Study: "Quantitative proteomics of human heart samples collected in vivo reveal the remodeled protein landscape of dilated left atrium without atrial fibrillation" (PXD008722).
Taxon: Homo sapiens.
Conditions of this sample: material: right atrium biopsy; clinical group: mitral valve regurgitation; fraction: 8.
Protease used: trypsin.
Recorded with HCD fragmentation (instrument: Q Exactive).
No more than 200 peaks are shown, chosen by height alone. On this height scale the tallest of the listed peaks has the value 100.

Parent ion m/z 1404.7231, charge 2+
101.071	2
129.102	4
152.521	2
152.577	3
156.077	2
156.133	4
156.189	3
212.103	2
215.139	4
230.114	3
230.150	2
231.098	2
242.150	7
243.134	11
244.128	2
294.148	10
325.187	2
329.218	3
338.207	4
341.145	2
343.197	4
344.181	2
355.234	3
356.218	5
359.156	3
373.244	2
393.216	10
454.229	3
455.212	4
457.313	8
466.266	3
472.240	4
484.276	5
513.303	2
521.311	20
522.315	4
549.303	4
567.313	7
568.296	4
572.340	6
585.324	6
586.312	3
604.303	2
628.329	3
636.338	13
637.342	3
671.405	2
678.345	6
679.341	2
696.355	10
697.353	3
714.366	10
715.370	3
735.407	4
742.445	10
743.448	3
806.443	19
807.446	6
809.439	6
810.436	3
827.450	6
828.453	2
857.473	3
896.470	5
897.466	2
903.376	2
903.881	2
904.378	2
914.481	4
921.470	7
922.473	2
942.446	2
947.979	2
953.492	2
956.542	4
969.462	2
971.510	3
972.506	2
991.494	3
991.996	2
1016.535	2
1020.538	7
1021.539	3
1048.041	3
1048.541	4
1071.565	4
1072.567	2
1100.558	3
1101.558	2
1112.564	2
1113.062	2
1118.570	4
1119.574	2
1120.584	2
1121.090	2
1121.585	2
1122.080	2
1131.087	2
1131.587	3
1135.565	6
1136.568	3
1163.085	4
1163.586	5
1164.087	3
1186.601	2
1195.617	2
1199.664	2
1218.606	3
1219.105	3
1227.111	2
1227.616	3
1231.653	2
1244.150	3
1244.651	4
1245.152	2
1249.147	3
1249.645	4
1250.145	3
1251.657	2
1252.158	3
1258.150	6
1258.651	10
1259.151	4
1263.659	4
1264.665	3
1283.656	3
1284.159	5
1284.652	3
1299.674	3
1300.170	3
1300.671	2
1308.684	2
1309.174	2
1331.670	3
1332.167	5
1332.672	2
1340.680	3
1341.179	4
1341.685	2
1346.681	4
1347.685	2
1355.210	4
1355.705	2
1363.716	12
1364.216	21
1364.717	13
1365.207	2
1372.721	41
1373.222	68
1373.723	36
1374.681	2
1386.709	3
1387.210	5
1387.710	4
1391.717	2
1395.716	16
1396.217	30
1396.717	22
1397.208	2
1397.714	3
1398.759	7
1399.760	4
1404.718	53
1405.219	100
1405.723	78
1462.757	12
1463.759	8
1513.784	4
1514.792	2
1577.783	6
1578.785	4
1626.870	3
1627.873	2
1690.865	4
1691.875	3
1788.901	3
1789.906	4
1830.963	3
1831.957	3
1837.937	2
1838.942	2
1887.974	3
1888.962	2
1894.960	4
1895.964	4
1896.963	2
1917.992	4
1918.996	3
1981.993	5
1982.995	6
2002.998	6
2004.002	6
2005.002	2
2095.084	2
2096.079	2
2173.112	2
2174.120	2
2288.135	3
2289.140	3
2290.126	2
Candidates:
#1 ELLQTELSGFLDAQKDVDAVDKVM[Oxidation]K (confidence 99%)
Molecular formula: C122H202N30O43S
Monoisotopic mass: 2807.4263 Da
Matched intensity: 86%
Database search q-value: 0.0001
Species: Homo sapiens
Precursor neutral mass: 2807.432 Da
Fragment annotation: 101.071 is Q immonium, 129.102 is y1-H2O, 212.103 is internal QT-H2O, 215.139 is a2, 230.114 is internal QT, 230.150 is y2-CH4SO, 231.098 is internal TE, 242.150 is internal LQ, 243.134 is b2, 244.128 is internal KD, 294.148 is y2, 325.187 is internal LQT-H2O, 329.218 is y3-CH4SO, 338.207 is b3-H2O, 341.145 is internal QTE-H2O, 343.197 is internal LQT, 344.181 is internal TEL, 355.234 is internal LLQ, 356.218 is b3, 359.156 is internal QTE, 393.216 is y3, 457.313 is y4-CH4SO, 466.266 is b4-H2O, 472.240 is internal LQTE, 484.276 is b4, 521.311 is y4, 522.315 is y4 M+1, 567.313 is b5-H2O, 568.296 is b5-NH3, 572.340 is y5-CH4SO, 585.324 is b5, 636.338 is y5, 637.342 is y5 M+1, 671.405 is y6-CH4SO, 714.366 is b6, 715.370 is b6 M+1, 735.407 is y6, 742.445 is y7-CH4SO, 743.448 is y7-CH4SO M+1, 806.443 is y7, 807.446 is y7 M+1, 809.439 is b7-H2O, 810.436 is b7-H2O M+1, 827.450 is b7, 828.453 is b7 M+1, 857.473 is y8-CH4SO, 896.470 is b8-H2O, 897.466 is b8-H2O M+1, 914.481 is b8, 921.470 is y8, 922.473 is y8 M+1, 947.979 is y17(2+), 953.492 is b9-H2O, 956.542 is y9-CH4SO, 971.510 is b9, 972.506 is b9 M+1, 991.494 is y18(2+), 991.996 is y18(2+) M+1, 1020.538 is y9, 1021.539 is y9 M+1, 1048.041 is y19(2+), 1048.541 is y19(2+) M+1, 1071.565 is y10-CH4SO, 1072.567 is y10-CH4SO M+1, 1100.558 is b10-H2O, 1101.558 is b10-H2O M+1, 1112.564 is y20(2+), 1113.062 is y20(2+) M+1, 1118.570 is b10, 1119.574 is b10 M+1, 1120.584 is b10 M+2, 1121.585 is b10 M+3, 1131.087 is y21-CH4SO(2+), 1131.587 is y21-CH4SO(2+) M+1, 1135.565 is y10, 1136.568 is y10 M+1, 1163.085 is y21(2+), 1163.586 is y21(2+) M+1, 1164.087 is y21(2+) M+2, 1199.664 is y11-CH4SO, 1218.606 is y22-NH3(2+), 1219.105 is y22-NH3(2+) M+1, 1227.111 is y22(2+), 1227.616 is y22(2+) M+1, 1231.653 is b11, 1249.147 is b23-H2O(2+), 1249.645 is b23-H2O(2+) M+1, 1250.145 is b23-H2O(2+) M+2, 1251.657 is y23-CH4SO(2+), 1252.158 is y23-CH4SO(2+) M+1, 1258.150 is b23(2+), 1258.651 is b23(2+) M+1, 1259.151 is b23(2+) M+2, 1263.659 is y11, 1264.665 is y11 M+1, 1283.656 is y23(2+), 1284.159 is y23(2+) M+1, 1284.652 is y23(2+) M+2, 1331.670 is b24(2+), 1332.167 is b24(2+) M+1, 1332.672 is b24(2+) M+2, 1346.681 is b12, 1347.685 is b12 M+1, 1372.721 is precursor-CH4SO(2+), 1373.222 is precursor-CH4SO(2+) M+1, 1373.723 is precursor-CH4SO(2+) M+2, 1374.681 is y12-NH3, 1391.717 is y12, 1395.716 is precursor-H2O(2+), 1396.217 is precursor-H2O(2+) M+1, 1396.717 is precursor-H2O(2+) M+2, 1397.208 is precursor-H2O(2+) M+3, 1398.759 is y13-CH4SO, 1399.760 is y13-CH4SO M+1, 1404.718 is precursor(2+), 1405.219 is precursor(2+) M+1, 1405.723 is precursor(2+) M+2, 1462.757 is y13, 1463.759 is y13 M+1, 1513.784 is y14-CH4SO, 1514.792 is y14-CH4SO M+1, 1577.783 is y14, 1578.785 is y14 M+1, 1626.870 is y15-CH4SO, 1627.873 is y15-CH4SO M+1, 1690.865 is y15, 1691.875 is y15 M+1, 1788.901 is b16, 1789.906 is b16 M+1, 1830.963 is y17-CH4SO, 1831.957 is y17-CH4SO M+1, 1837.937 is y16, 1838.942 is y16 M+1, 1887.974 is b17, 1888.962 is b17 M+1, 1894.960 is y17, 1895.964 is y17 M+1, 1896.963 is y17 M+2, 1917.992 is y18-CH4SO, 1918.996 is y18-CH4SO M+1, 1981.993 is y18, 1982.995 is y18 M+1, 2002.998 is b18, 2004.002 is b18 M+1, 2005.002 is b18 M+2, 2095.084 is y19, 2096.079 is y19 M+1, 2173.112 is b20, 2174.120 is b20 M+1, 2288.135 is b21, 2289.140 is b21 M+1, 2290.126 is b21 M+2